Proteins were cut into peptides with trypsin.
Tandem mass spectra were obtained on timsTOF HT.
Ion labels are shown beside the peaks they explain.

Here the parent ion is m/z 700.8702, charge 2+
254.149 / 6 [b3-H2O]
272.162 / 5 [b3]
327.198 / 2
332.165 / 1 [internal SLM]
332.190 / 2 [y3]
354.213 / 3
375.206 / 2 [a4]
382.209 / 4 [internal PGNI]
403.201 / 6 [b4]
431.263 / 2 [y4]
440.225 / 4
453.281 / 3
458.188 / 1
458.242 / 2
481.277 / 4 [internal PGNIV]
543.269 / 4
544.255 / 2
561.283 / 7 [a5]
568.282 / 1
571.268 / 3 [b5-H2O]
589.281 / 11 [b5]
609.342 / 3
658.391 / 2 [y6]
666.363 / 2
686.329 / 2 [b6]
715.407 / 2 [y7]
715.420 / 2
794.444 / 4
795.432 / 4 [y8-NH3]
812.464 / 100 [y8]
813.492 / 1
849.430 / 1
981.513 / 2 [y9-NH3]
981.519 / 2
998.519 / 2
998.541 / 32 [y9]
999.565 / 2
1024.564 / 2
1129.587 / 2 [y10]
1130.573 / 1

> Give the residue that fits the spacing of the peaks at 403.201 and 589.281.
Gap of 186.080 observed, consistent with residue mass 186.079 for tryptophan (W).

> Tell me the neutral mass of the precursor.
With 1.00728 as the proton mass, (m/z − 1.00728) × 2 = 1399.726 Da.

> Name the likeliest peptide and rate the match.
{"ASLMWPGNIVQGK": "99%"}

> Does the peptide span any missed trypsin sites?
None present.

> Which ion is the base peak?
Ion y8 is the peak at m/z 812.464: the last 8 residues (PGNIVQGK), charge 1+.